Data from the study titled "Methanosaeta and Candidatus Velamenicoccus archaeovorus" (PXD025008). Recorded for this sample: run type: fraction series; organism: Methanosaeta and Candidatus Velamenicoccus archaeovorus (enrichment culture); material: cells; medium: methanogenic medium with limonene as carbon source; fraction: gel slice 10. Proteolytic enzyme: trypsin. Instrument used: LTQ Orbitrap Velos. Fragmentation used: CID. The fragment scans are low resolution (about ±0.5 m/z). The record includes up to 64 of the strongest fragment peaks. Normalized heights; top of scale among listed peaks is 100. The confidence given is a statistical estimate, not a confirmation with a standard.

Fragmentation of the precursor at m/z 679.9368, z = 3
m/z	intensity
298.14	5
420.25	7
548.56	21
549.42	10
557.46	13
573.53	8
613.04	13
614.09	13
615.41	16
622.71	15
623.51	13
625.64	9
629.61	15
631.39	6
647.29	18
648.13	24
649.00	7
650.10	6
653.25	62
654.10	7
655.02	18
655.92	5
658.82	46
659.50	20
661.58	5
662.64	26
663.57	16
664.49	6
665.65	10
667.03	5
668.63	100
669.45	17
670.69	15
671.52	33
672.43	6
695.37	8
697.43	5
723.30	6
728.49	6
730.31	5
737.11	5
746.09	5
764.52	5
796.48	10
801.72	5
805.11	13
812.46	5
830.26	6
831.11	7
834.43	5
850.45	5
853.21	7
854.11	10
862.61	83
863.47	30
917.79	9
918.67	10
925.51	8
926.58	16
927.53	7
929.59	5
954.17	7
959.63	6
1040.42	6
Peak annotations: 420.25 y(3) +MNR, 695.37 y(5) +M(ox)Q, 796.48 y(6) +T, 925.51 y(7) +E, 1040.42 y(8) +D, 655.02 y(10)^2 +HM, 723.30 y(11)^2 +H, 805.11 y(12)^2 +Y, 862.61 y(13)^2 +D, 926.58 y(14)^2 +Q, 730.31 b(5), 557.46 b(8)^2 +HMD, 298.14 b(2)-NH3
Leading candidate: WQDYHHMDETM(ox)QMNR, 85%; WQDYHHMDETMQM(ox)NR, 10%
The fragments leave the site open.
Molecular formula: C84H120N26O28S3
Theoretical neutral mass: 2036.7928 Da
Precursor error: -2.0 ppm
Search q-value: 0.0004
Observed mass: 2036.789 Da
Stretches of unproven order: H6-M7, M11-Q12, M13-R15